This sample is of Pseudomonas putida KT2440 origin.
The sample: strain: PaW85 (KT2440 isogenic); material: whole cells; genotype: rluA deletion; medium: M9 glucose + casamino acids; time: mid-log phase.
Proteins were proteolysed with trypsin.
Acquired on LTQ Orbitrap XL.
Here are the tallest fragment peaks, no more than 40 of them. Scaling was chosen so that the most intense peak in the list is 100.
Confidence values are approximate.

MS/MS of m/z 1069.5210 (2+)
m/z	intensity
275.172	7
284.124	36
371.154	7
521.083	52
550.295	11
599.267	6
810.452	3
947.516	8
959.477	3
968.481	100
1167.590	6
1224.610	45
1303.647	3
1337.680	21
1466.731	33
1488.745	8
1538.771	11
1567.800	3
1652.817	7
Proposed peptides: {"MAPGESVELGGYHFLFQGAK": "very strong"}
Calculated monoisotopic mass: 2137.0303 Da
Bond coverage: 10 of 19
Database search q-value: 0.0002
Neutral mass: 2137.027 Da
Identified fragments:
275.17 y3
284.12 internal PGE
371.15 internal PGES
550.30 y5
599.27 internal PGESVE
810.45 y7
947.52 y8
959.48 y18-H2O^2+
968.48 y18^2+
1167.59 y10
1224.61 y11
1337.68 y12
1466.73 y13
1652.82 y15